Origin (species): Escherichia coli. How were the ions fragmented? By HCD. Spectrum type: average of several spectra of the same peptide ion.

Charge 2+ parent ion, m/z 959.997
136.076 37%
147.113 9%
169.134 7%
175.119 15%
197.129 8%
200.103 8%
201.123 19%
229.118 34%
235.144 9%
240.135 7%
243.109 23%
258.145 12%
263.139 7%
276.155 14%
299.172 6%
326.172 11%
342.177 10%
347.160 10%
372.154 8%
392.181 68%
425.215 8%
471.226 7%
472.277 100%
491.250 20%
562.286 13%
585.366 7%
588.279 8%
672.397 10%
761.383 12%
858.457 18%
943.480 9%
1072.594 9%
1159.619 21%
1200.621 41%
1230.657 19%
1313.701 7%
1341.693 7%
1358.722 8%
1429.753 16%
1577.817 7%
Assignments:
175.119 y1+
1200.621 y11+
1313.701 y12+
1577.817 y14+
243.109 b2+
342.177 b3+
425.215 b4-H2O+
588.279 b5-H2O+
136.076 Y immonium
Proposed peptide: NQVTYLPIASEVTDVNR
Assignment confidence: fairly high, 90%
Share of listed intensity explained: 23%
Cleavages seen: 5 of 16
Taxon: Escherichia coli
Order taken from the database: N1-Q2, T4-Y5, P7-N16